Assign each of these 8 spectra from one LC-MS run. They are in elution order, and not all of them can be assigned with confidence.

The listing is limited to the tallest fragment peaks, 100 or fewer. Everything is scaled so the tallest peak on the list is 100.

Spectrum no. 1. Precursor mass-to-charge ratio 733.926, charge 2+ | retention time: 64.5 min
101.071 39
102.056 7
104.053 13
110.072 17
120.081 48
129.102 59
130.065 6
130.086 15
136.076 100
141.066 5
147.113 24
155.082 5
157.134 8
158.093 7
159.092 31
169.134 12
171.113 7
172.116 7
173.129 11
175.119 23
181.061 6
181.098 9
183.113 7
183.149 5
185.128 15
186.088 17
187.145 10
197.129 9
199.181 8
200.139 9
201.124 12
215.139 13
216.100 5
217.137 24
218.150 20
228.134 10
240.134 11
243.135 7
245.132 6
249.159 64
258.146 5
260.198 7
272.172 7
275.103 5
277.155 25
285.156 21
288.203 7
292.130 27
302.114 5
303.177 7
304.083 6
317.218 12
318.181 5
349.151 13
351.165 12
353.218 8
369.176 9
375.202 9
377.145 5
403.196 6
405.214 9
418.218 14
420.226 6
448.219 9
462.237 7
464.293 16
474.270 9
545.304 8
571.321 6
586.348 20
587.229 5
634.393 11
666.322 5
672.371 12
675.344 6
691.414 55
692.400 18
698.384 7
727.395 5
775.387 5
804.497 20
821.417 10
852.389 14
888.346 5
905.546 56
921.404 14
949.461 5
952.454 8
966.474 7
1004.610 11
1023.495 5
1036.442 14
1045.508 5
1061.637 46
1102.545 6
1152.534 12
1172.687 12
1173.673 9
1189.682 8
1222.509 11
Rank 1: IYQGVTLGGLFVAK picked at isotope +1
Assignment confidence: high
Formula: C70H112N16O18; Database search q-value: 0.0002; Measured neutral mass: 1465.837 Da (M+1 peak)
Peaks accounted for:
mz,ion
101.071,immonium Q
120.081,immonium F
129.102,y1-H2O
130.086,y1-NH3
136.076,immonium Y
147.113,y1
158.093,int. QG-CO
171.113,int. LG
186.088,int. QG
187.145,int. TL-CO
197.129,int. TL-H2O
200.139,y2-H2O
201.124,y2-NH3
215.139,int. TL
218.150,y2
228.134,int. LGG
240.134,int. GVT-H2O
249.159,a2
258.146,int. GVT
277.155,b2
285.156,int. QGV
292.130,int. YQ
317.218,y3
318.181,int. GLF
349.151,int. YQG
375.202,int. GGLF
405.214,b3
448.219,int. YQGV
462.237,b4
586.348,y12-H2O^2
634.393,y6
691.414,y7
804.497,y8
905.546,y9
1004.610,y10
1061.637,y11

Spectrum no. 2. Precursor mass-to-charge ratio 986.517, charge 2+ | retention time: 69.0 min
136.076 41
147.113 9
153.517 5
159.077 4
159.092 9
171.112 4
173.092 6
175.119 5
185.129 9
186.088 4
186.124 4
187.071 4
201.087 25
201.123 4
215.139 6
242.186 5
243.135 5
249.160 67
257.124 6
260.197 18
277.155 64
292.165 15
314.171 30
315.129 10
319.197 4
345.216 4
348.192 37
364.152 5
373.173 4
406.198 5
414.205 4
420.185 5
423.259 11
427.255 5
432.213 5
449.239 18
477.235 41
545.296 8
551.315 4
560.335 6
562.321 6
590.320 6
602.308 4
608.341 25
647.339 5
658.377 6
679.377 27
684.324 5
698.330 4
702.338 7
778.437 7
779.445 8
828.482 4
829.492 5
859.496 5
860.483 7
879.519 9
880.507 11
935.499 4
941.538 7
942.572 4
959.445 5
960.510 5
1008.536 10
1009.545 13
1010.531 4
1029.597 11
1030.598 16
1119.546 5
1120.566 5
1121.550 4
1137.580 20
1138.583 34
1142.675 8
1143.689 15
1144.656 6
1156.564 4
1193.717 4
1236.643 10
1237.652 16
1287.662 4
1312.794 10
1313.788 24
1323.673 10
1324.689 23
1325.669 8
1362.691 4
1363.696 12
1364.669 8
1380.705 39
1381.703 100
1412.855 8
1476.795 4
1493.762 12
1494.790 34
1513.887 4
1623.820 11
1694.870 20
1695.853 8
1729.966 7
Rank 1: YLAEIGSVEETVAGQYKI picked at isotope +2
Assignment confidence: high
Formula: C89H140N20O30; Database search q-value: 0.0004; Measured neutral mass: 1971.019 Da (M+2 peak)
Peaks accounted for:
mz,ion
136.076,immonium Y
242.186,y2-H2O
249.160,a2
257.124,int. AGQ
260.197,y2
277.155,b2
314.171,int. LAE
348.192,b3
373.173,int. GSVE
420.185,int. AGQY
423.259,y3
427.255,int. LAEI
449.239,a4
477.235,b4
551.315,y4
562.321,a5
590.320,b5
608.341,y5
647.339,b6
679.377,y6
1008.536,y9
1009.545,y9 iso1
1137.580,y10
1138.583,y10 iso1
1236.643,y11
1237.652,y11 iso1
1323.673,y12
1362.691,b13
1363.696,b13 iso1
1380.705,y13
1381.703,y13 iso1

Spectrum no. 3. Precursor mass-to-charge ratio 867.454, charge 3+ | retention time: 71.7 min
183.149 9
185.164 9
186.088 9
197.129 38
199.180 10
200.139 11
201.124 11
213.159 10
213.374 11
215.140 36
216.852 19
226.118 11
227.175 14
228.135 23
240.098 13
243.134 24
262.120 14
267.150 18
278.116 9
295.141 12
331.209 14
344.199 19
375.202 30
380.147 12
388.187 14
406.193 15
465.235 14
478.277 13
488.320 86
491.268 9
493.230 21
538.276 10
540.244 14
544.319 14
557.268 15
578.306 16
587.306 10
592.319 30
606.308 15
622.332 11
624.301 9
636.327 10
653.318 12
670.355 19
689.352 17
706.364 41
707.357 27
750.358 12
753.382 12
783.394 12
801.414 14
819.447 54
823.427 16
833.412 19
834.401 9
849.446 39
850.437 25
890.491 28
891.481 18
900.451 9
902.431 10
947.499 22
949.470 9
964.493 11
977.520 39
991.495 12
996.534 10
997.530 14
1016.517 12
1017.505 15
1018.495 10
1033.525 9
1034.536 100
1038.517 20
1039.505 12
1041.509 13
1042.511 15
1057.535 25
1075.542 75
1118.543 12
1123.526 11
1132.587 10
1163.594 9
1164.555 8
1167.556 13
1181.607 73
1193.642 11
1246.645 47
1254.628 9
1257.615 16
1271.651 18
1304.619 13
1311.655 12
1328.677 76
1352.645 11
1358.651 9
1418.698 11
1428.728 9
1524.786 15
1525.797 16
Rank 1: ELYLKGDQQPVFFGSALNNFGVR picked at isotope +1
Assignment confidence: high
Formula: C120H179N31O34; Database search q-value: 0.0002; Measured neutral mass: 2599.340 Da (M+1 peak)
Peaks accounted for:
mz,ion
197.129,int. PV
200.139,int. LN-CO
215.140,a2
226.118,int. QP
228.135,int. LN
243.134,b2
262.120,int. NF
267.150,int. FF-CO
295.141,int. FF
331.209,y3
344.199,int. PVF
388.187,b3-H2O
406.193,b3
465.235,b8-H2O^2
478.277,y4
491.268,int. PVFF
538.276,b9^2
592.319,y5
636.327,b11^2
706.364,y6
783.394,b13^2
801.414,b7-H2O
819.447,y7
890.491,y8
947.499,b8
977.520,y9
1016.517,y10-H2O
1017.505,y10-NH3
1034.536,y10
1057.535,b9-H2O
1075.542,b9
1163.594,b21^2
1181.607,y11
1254.628,b11-NH3
1271.651,b11
1311.655,y12-NH3
1328.677,y12
1524.786,y14
1525.797,y14 iso1

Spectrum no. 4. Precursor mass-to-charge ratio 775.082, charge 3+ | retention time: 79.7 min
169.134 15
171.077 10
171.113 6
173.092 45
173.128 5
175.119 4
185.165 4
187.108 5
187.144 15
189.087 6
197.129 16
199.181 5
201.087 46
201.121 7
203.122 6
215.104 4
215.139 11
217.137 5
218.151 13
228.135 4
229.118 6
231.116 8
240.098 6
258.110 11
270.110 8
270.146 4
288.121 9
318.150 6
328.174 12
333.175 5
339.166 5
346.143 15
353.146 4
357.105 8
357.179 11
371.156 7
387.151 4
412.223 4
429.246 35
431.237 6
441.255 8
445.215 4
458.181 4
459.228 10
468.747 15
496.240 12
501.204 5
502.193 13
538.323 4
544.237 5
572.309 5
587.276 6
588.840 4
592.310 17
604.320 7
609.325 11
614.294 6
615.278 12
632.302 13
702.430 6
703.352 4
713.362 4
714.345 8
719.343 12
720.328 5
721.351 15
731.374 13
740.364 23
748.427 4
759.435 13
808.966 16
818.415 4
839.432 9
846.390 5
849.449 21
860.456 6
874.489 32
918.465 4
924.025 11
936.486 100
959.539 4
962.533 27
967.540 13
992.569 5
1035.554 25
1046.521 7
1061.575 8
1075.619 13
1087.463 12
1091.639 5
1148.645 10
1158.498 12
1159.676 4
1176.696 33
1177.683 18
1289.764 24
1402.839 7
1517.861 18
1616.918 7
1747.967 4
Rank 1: AESTSVMVDIITILKEYPNAK picked at isotope +1
Assignment confidence: high
Formula: C103H172N24O34S; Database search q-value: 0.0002; Measured neutral mass: 2322.224 Da (M+1 peak)
Peaks accounted for:
mz,ion
173.092,a2
201.087,b2
218.151,y2
270.110,b3-H2O
288.121,b3
318.150,int. SVM
346.143,int. MVD
371.156,b4-H2O
412.223,y4-NH3
429.246,y4
445.215,int. VMVD
459.228,int. MVDI
588.840,y10^2
592.310,y5
721.351,y6
759.435,y13^2
808.966,y14^2
849.449,y7
874.489,y15^2
924.025,y16^2
962.533,y8
967.540,y17^2
1061.575,y19^2
1075.619,y9
1402.839,y12
1517.861,y13
1616.918,y14
1747.967,y15

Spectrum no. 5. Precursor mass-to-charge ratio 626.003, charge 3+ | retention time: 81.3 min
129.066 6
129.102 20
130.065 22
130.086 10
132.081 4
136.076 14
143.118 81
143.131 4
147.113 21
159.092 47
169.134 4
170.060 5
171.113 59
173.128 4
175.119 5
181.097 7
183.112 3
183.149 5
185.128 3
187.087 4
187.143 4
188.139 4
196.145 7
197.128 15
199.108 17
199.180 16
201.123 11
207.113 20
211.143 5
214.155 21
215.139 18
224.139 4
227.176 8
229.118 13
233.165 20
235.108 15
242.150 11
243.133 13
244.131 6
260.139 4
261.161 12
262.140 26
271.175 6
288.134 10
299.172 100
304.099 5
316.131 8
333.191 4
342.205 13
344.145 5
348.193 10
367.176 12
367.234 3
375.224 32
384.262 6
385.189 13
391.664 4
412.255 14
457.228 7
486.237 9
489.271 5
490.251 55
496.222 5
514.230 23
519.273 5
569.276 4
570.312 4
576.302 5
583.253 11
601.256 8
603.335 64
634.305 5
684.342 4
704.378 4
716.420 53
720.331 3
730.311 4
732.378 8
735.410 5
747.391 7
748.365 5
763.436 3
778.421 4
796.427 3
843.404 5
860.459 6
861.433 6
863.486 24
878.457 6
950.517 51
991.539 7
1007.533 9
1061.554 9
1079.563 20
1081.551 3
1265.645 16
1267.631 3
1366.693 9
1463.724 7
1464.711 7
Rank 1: GIQIPTWESFLIDLDK picked at isotope +1
Assignment confidence: high
Formula: C88H135N19O26; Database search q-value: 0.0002; Measured neutral mass: 1874.987 Da (M+1 peak)
Peaks accounted for:
mz,ion
129.102,y1-H2O
130.086,y1-NH3
143.118,a2
147.113,y1
159.092,immonium W
171.113,b2
181.097,int. PT-H2O
183.149,int. IP-CO
199.108,int. PT
199.180,int. LI-CO
201.123,int. ID-CO
207.113,int. SF-CO
211.143,int. IP
214.155,int. IQ-CO
227.176,int. LI
229.118,int. ID
233.165,int. FL-CO
235.108,int. SF
242.150,int. IQ
244.131,y2-H2O
260.139,int. TW-CO
261.161,int. FL
262.140,y2
271.175,a3
288.134,int. TW
299.172,b3
316.131,int. WE
342.205,int. LID
344.145,int. DLD
348.193,int. SFL
367.176,int. PTW-H2O
375.224,y3
384.262,a4
385.189,int. PTW
412.255,b4
457.228,int. IDLD
489.271,int. FLID
490.251,y4
514.230,int. PTWE
603.335,y5
716.420,y6
732.378,y12^2
778.421,b7-H2O
863.486,y7
950.517,y8
1061.554,y9-H2O
1079.563,y9
1265.645,y10
1366.693,y11

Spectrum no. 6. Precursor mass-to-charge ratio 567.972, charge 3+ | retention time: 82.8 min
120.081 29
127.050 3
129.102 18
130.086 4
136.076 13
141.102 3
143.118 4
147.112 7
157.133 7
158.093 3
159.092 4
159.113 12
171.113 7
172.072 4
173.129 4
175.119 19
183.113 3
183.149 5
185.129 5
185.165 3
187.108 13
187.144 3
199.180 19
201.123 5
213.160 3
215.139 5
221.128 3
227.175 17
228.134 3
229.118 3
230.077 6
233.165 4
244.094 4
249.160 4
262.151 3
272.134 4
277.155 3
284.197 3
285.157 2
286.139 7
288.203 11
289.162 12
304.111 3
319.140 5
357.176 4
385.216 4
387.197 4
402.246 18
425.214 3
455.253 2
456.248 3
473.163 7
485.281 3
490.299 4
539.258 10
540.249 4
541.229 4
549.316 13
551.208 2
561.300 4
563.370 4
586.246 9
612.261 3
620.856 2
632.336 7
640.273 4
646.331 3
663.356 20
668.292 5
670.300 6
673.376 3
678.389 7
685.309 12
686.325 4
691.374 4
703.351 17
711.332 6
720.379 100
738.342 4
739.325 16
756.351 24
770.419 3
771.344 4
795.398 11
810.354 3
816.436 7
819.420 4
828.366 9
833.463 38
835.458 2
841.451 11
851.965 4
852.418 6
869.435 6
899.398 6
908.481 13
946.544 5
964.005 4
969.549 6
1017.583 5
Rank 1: NN[+0.9840]NELVAILGNFINR
Assignment confidence: medium
Close rivals: N[+0.9840]NNELVAILGNFINR - very low
Measured neutral mass: 1700.894 Da
Peaks accounted for for the first candidate:
mz,ion
120.081,immonium F
143.118,int. VA-CO
157.133,int. AI-CO
158.093,y1-NH3
171.113,int. VA
172.072,int. GN
175.119,y1
185.129,int. AI
185.165,int. LV-CO
199.180,int. IL-CO
213.160,int. LV
227.175,int. IL
228.134,int. IN
230.077,b2
244.094,int. NE
272.134,y2-NH3
284.197,int. LVA
285.157,int. LGN
289.162,y2
319.140,int. GNF
357.176,int. NEL
385.216,y3-NH3
402.246,y3
456.248,int. NELV
473.163,b4
549.316,y4
586.246,b5
646.331,y5-NH3
663.356,y5
668.292,b6-NH3
685.309,b6
703.351,y6-NH3
720.379,y6
738.342,b7-H2O
739.325,b7-NH3
756.351,b7
816.436,y7-NH3
833.463,y7
869.435,b8
946.544,y8
1017.583,y9

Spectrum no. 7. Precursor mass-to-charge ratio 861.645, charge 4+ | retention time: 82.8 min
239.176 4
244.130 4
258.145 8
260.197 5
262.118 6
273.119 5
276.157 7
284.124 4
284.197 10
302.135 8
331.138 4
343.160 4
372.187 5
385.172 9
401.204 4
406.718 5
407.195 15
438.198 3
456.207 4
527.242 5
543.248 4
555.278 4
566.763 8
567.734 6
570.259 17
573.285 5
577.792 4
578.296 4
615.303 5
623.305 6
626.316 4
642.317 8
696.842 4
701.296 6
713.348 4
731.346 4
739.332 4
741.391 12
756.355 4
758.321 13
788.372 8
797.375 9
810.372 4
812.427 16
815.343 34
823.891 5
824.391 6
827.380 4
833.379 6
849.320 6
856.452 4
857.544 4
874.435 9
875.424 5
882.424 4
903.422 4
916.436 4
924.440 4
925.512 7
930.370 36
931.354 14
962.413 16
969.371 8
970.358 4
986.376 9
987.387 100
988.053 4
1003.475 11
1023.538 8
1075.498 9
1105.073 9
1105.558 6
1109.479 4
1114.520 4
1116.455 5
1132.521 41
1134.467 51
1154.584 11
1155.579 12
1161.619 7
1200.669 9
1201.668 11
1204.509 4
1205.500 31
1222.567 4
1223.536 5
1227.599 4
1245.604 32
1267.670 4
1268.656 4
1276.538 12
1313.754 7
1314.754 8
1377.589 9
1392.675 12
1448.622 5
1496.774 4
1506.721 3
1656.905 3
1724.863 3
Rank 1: AVLSEDKMEELFNSAVTEATAAFGN[+0.9840]GGMYMEK picked at isotope +2
Assignment confidence: fairly high
Formula: C148H229N35O53S3; Measured neutral mass: 3442.551 Da (M+2 peak)
Peaks accounted for:
mz,ion
244.130,int. DK
258.145,y2-H2O
262.118,int. FN
273.119,int. NSA
276.157,y2
284.124,int. TEA-H2O
284.197,b3
302.135,int. TEA
372.187,int. NSAV
401.204,int. AVTE
407.195,y3
566.763,b10^2
567.734,y10^2
570.259,y4
615.303,b6
623.305,b11^2
696.842,b12^2
701.296,y5
758.321,y6
788.372,b14-H2O^2
797.375,b14^2
815.343,y7
823.891,b15-H2O^2
824.391,b15-NH3^2
874.435,b8
882.424,b16^2
924.440,b17-NH3^2
930.370,y8
969.371,y9-H2O
970.358,y9-NH3
987.387,y9
1003.475,b9
1114.520,b10-H2O
1116.455,y10-H2O
1132.521,b10
1134.467,y10
1205.500,y11
1227.599,b11-H2O
1245.604,b11
1276.538,y12
1377.589,y13
1392.675,b12
1448.622,y14
1506.721,b13

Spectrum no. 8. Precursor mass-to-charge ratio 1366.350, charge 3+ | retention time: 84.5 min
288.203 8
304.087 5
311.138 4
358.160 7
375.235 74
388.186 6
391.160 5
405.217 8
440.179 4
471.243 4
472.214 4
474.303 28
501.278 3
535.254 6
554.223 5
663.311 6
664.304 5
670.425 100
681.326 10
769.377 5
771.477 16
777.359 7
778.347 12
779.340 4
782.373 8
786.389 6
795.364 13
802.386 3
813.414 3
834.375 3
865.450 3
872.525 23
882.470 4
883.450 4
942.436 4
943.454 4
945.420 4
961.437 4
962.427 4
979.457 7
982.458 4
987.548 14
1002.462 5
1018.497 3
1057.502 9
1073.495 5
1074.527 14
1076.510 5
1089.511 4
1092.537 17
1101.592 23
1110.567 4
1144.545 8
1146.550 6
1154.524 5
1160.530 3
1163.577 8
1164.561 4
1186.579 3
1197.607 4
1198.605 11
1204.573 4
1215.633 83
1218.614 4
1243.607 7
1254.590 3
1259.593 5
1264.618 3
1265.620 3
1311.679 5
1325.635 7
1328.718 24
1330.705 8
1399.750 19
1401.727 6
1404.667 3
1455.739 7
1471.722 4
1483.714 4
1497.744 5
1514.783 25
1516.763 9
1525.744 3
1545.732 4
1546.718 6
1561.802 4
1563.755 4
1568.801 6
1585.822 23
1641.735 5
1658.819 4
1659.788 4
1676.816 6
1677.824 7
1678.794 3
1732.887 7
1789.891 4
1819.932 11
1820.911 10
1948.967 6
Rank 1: QIYFENPSIATNNAILDELESFADAINNDTTPVVSLR picked at isotope +2
Assignment confidence: high
Formula: C180H280N46O63; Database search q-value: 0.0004; Measured neutral mass: 4096.028 Da (M+2 peak)
Peaks accounted for:
mz,ion
288.203,y2
311.138,int. YF
358.160,int. LDE
375.235,y3
388.186,b3-NH3
391.160,int. FEN
405.217,b3
440.179,int. YFE
471.243,int. ILDE
474.303,y4
535.254,b4-NH3
554.223,int. YFEN
663.311,b5-H2O
664.304,b5-NH3
670.425,y6
681.326,b5
771.477,y7
777.359,b6-H2O
778.347,b6-NH3
795.364,b6
872.525,y8
961.437,b8-H2O
962.427,b8-NH3
979.457,b8
987.548,y9
1074.527,b9-H2O
1092.537,b9
1101.592,y10
1144.545,y21-H2O^2
1146.550,b10-NH3
1163.577,b10
1198.605,y11-NH3
1215.633,y11
1264.618,b11
1265.620,b11 iso1
1311.679,y12-NH3
1328.718,y12
1399.750,y13
1497.744,y14-NH3
1514.783,y14
1545.732,b14-H2O
1546.718,b14-NH3
1563.755,b14
1568.801,y15-NH3
1585.822,y15
1658.819,b15-H2O
1659.788,b15-NH3
1676.816,b15
1677.824,b15 iso1
1732.887,y16
1819.932,y17
1948.967,y18

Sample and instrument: Organism(s): Maribacter sp. MAR_2009_72. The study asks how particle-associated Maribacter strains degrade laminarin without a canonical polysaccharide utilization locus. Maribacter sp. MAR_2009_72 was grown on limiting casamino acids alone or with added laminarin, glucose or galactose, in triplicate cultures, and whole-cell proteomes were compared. Digestion: trypsin. Instrument used: Q Exactive HF. Fragmentation used: HCD.